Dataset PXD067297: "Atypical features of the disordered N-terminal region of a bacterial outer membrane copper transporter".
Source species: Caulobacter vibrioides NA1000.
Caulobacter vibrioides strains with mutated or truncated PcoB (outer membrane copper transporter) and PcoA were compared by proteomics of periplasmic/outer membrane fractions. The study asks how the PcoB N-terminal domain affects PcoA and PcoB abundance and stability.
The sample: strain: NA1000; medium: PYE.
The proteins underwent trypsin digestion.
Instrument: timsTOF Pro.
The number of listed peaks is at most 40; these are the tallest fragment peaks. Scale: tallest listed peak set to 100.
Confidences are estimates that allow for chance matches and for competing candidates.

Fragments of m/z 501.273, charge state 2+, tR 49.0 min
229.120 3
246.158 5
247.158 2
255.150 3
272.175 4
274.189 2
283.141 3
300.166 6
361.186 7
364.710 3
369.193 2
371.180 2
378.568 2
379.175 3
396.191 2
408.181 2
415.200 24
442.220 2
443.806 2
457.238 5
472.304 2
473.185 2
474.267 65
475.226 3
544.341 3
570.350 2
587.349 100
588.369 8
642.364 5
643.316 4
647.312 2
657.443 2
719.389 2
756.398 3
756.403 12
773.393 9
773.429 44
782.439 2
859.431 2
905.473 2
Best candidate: DLWILDAR - 65% / DLWLLDAR - 30%
Marked peaks (best match): 246.158 (y2 +AR), 361.186 (y3 +D), 474.267 (y4 +L), 587.349 (y5 +I), 773.429 (y6 +W), 229.120 (b2 +DL), 415.200 (b3 +W), 756.398 (b6 +ILD), 457.238 (y4-NH3), 756.403 (y6-NH3)